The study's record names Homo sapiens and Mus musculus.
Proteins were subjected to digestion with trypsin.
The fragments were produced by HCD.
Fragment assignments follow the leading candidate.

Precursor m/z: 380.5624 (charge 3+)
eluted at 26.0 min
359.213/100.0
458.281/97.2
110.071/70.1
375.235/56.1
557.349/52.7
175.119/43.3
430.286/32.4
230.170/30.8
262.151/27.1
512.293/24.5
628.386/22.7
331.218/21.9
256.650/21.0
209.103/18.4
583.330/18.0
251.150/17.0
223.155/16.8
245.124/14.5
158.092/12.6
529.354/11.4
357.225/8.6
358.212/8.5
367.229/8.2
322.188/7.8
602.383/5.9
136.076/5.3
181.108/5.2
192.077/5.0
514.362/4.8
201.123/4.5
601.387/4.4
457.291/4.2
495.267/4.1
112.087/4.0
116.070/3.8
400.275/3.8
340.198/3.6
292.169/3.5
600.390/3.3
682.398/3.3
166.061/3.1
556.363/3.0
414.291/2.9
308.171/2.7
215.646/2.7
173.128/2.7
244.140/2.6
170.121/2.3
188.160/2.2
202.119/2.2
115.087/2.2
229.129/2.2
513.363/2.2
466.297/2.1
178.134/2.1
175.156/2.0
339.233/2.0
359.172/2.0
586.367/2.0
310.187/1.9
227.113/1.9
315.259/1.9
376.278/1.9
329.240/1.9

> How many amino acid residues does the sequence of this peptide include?
It contains 8 residues.

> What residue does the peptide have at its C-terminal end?
It is arginine (R).

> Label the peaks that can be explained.
  175.119 y1
  262.151 y2
  375.235 y3
  512.293 y4
  256.650 y4^2+
  583.330 y5
  292.169 y5^2+
  682.398 y6
  359.213 b1
  458.281 b2
  557.349 b3
  628.386 b4
  158.092 y1-NH3
  244.140 y2-H2O
  245.124 y2-NH3
  357.225 y3-H2O
  358.212 y3-NH3
  495.267 y4-NH3
  331.218 a1
  430.286 a2
  529.354 a3
  600.390 a4
  173.128 internal-LS-CO
  181.108 internal-AH-CO
  201.123 internal-LS
  209.103 internal-AH
  223.155 internal-HL-CO
  251.150 internal-HL
  308.171 internal-VAH
  322.188 internal-AHL
  110.071 imm H
  112.087 imm R-NH3
  230.170 intact tag

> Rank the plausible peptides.
[+229.1629]-EVVAHLSR
ID confidence: 0.99

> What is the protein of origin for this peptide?
Immunoglobulin superfamily member 3 (Igsf3, Q6ZQA6, Mus musculus), residues 865 to 872.